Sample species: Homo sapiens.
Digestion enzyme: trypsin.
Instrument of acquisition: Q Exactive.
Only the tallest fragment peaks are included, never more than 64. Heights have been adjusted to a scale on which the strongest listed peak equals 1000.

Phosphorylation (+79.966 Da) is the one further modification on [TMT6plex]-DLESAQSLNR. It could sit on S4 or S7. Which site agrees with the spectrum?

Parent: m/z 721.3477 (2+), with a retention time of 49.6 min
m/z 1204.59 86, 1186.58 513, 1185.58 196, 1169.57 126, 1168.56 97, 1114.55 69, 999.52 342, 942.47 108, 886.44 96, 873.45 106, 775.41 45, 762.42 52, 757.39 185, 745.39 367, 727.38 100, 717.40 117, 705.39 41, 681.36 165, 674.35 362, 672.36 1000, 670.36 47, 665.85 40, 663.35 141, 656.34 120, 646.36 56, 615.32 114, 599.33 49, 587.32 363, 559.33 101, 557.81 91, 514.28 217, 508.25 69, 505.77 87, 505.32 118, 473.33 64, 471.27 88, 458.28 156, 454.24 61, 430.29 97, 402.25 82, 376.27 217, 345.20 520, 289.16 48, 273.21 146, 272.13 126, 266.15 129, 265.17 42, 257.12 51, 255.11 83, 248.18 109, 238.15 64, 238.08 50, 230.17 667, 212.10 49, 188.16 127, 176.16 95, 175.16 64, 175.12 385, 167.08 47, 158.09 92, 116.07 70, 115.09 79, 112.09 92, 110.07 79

The signal assigned to b4 at 674.35, b5 at 745.39 and b6 at 873.45 is compatible with S7 and not with S4. The peptide is [TMT6plex]-DLESAQS[Phospho]LNR, with the modification on S7.

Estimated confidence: 0.99
Peaks accounted for: y1 = 175.12, y2 = 289.16, y3 = 402.25, b1 = 345.20, b2 = 458.28, b3 = 587.32, b4 = 674.35, b5 = 745.39, b6 = 873.45, y1-NH3 = 158.09, y2-NH3 = 272.13, y4-H3PO4 = 471.27, y5-H3PO4 = 599.33, y6-H3PO4 = 670.36, y7-H3PO4 = 757.39, y8-H3PO4 = 886.44, y9-H3PO4 = 999.52, b4-H2O = 656.34, b5-H2O = 727.38, b7-H3PO4 = 942.47, a2 = 430.29, a3 = 559.33, a4 = 646.36, a5 = 717.40, p-H3PO4²⁺ = 672.36, imm R-NH3 = 112.09, whole tag = 230.17